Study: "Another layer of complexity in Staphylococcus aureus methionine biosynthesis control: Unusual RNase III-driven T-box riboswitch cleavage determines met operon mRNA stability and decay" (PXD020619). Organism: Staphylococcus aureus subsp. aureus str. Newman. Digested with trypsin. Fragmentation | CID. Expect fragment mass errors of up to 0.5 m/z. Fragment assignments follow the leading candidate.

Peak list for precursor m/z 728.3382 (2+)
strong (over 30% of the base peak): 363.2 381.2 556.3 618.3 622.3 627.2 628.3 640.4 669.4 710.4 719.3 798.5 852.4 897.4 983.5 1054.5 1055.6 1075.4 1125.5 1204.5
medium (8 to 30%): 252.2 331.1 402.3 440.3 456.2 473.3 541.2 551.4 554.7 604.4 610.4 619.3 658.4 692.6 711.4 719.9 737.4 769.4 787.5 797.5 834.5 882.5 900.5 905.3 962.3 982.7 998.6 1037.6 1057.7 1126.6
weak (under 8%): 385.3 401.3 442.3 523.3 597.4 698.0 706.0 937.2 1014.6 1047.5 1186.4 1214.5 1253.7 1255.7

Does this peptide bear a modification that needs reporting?
Yes. The peptide carries the following: a heavy SILAC label on K14.

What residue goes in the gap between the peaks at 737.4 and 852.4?
The observed gap, 115.0, agrees with the residue mass of aspartate (D), 115.0.

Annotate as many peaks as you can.
1075.4 [b11] | 983.5 [y9] | 852.4 [y8] | 1054.5 [y10] | 1204.5 [b12] | 1125.5 [y11] | 363.2 [y3-H2O] | 627.2 [y12²⁺] | 1055.6 [y10 iso1] | 622.3 [y6] | 381.2 [y3] | 1126.6 [y11 iso1] | 551.4 [y5] | 604.4 [y6-H2O or b6] | 252.2 [y2] | 473.3 [b5] | 905.3 [b9] | 962.3 [b10] | 737.4 [y7] | 1037.6 [y10-NH3] | 402.3 [b4] | 456.2 [b5-NH3] | 331.1 [b3] | 834.5 [b8 or y8-H2O] | 1186.4 [b12-H2O] | 385.3 [b4-NH3] | 1253.7 [y12] | 1047.5 [a11]

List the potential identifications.
AMQAAMDDAGIEPK[Label:13C(6)15N(2)], 99%

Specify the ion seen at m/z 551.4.
For m/z 551.4, the assignment is y5: the last 5 residues (GIEPK), charge 1+.

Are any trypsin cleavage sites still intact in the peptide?
Zero.